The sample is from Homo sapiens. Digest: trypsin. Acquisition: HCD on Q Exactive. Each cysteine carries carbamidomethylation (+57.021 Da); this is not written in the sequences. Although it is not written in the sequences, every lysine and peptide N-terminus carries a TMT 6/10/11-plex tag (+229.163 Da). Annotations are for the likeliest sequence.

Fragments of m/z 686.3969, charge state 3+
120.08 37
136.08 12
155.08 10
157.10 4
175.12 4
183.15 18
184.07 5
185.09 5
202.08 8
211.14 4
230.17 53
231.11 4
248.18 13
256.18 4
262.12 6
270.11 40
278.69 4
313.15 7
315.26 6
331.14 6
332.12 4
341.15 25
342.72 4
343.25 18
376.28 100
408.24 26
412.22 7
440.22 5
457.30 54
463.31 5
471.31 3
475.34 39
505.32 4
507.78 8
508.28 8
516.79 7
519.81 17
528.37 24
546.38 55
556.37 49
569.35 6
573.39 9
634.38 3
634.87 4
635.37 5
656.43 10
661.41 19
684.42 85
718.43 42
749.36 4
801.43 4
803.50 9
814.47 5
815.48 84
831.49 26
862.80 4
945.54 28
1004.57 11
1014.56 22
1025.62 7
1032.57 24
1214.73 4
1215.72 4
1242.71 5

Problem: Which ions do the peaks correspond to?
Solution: y1 376.28; y2 475.34; y3 546.38; y4 661.41; y5 718.43; y6 815.48; y6^2+ 408.24; y8 1025.62; b1 343.25; b2 457.30; b3 556.37; b4 684.42; b5 831.49; b6 945.54; b7 1032.57; b9 1242.71; b5-17 814.47; b7-18 1014.56; a1 315.26; a3 528.37; a4 656.43; a5 803.50; a7 1004.57; internal PG 155.08; internal SP-28 157.10; internal PL-28 183.15; internal NS-18 184.07; internal SP 185.09; internal NS 202.08; internal PL 211.14; internal FN 262.12; internal PGD 270.11; internal PGDA 341.15; internal NSPL 412.22; internal PGDAV 440.22; Imm-F 120.08; intact tag 230.17

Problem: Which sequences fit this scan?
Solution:
1. LNVQFNSPLPGDAVK | confident, 99%

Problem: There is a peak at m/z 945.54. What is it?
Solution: m/z 945.54 corresponds to b6, i.e. the first 6 residues (LNVQFN), charge 1+.